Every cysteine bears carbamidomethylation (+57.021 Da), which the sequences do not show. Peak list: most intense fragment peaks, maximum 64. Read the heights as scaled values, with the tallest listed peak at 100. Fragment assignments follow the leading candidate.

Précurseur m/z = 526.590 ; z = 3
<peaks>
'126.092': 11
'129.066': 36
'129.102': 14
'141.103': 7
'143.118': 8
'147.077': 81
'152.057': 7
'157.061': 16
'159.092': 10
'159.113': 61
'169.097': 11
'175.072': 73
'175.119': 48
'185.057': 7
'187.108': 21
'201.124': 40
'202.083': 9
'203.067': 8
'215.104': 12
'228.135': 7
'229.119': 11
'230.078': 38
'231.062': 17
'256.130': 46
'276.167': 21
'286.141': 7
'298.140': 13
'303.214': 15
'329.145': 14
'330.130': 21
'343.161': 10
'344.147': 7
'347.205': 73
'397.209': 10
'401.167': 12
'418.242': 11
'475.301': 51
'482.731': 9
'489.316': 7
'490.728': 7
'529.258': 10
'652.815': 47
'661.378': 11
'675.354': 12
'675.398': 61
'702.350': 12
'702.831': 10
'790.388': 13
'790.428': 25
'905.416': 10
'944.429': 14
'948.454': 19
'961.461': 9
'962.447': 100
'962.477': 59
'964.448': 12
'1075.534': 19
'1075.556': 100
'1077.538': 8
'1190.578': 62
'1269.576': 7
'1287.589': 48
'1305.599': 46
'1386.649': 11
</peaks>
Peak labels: -
Call: no reliable match
Observed mass: 1576.748 Da

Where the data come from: Organism: Homo sapiens. The sample: strain: HEK293T; material: cell lysate pulldown; extract: neutravidin affinity pulldown. Digest: trypsin. Which instrument? Orbitrap Exploris 480. Peaks come from MaxQuant's processed lists, in which most multiply charged fragments are given as 1+.